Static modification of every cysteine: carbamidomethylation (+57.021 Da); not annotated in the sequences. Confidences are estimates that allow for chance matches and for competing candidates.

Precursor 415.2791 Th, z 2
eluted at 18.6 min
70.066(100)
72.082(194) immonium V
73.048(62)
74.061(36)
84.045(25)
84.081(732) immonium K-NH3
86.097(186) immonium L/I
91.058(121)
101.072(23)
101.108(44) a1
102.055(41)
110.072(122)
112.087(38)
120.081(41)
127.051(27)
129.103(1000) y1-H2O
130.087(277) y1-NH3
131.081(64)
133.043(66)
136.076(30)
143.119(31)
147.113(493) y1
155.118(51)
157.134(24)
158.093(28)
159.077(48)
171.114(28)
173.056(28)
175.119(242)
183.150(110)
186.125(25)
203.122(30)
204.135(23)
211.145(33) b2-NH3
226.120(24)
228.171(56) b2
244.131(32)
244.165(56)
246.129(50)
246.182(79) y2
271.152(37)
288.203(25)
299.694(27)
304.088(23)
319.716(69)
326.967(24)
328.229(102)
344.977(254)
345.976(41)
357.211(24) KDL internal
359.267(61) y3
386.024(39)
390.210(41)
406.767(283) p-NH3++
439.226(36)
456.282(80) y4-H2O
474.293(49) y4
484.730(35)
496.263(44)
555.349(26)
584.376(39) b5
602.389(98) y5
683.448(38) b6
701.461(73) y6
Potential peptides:
#1 KVKDLVK 99%
Theoretical neutral mass: 828.5433 Da; Mass error: +0.4 ppm; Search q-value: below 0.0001; Organism: Ectocarpus siliculosus; Order taken from the database: none

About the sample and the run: The material is from Ectocarpus siliculosus. Sample details: strain: Ec32; material: histones from isolated nuclei; extract: acid-extracted histones, SDS-PAGE gel band, protease digest. Proteolysis was carried out with trypsin. Setup: Q Exactive HF-X, HCD.